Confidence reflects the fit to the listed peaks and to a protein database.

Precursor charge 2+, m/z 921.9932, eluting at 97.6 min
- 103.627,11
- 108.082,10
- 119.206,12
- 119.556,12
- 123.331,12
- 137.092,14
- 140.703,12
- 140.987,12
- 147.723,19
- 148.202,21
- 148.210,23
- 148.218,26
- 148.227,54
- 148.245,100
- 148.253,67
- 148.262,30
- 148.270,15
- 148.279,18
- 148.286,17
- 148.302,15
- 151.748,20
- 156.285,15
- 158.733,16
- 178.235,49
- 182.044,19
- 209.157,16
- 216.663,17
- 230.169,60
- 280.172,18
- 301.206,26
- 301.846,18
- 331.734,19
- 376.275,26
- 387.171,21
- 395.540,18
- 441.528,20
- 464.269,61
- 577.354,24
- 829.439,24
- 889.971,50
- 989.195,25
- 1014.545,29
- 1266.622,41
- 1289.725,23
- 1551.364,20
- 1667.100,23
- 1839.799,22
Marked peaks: 376.28 -> y1, 1014.55 -> y6, 1266.62 -> y8, 301.21 -> b1, 464.27 -> b2, 577.35 -> b3, 829.44 -> b5, 230.17 -> tag ion
Likeliest peptide: [TMT6plex]-AYIHDFQEFSK[TMT6plex]
Assignment confidence: confident
Not ruled out: none in contention
Modifications: a TMT 6/10/11-plex tag on the N-terminus and a TMT 6/10/11-plex tag on K11
Monoisotopic mass: 1841.9718 Da
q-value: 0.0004
Protein: Olfactomedin-like domain-containing protein (OLFML1, A0ABI7ZG61)
Residues: 54-64
Measured neutral mass: 1841.972 Da

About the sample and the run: Taxonomy: Felis catus. Sample details: material: kidney cortex. Digest: trypsin. Spectra from Orbitrap Fusion Lumos.